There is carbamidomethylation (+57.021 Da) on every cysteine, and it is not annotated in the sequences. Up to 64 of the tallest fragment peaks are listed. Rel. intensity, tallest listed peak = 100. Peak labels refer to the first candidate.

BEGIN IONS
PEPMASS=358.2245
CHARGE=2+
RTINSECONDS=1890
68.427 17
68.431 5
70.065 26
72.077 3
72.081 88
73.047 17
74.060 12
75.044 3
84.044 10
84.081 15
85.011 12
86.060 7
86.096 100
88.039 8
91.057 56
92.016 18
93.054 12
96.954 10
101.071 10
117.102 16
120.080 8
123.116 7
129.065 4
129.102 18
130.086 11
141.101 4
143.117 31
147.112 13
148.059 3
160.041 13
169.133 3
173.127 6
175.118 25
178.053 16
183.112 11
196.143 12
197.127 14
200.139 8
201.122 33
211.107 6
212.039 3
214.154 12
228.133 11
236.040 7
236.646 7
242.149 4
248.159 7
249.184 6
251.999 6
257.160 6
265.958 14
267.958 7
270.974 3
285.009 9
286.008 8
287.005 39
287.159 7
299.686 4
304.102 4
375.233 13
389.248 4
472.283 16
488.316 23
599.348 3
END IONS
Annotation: 175.118 = y1, 375.233 = y3, 488.316 = y4, 129.065 = b2, 228.133 = b3, 257.160 = y2-17, 101.071 = a2, 200.139 = a3, 72.081 = imm. V, 74.060 = imm. T, 86.096 = imm. L/I
Best hit: AGVLTVR (80%)
Measured neutral mass: 714.434 Da

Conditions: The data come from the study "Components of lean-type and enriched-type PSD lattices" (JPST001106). Recorded for this sample: organism: Rattus norvegicus. Digestion protease: trypsin. Precursors were fragmented using HCD; instrument: Q Exactive.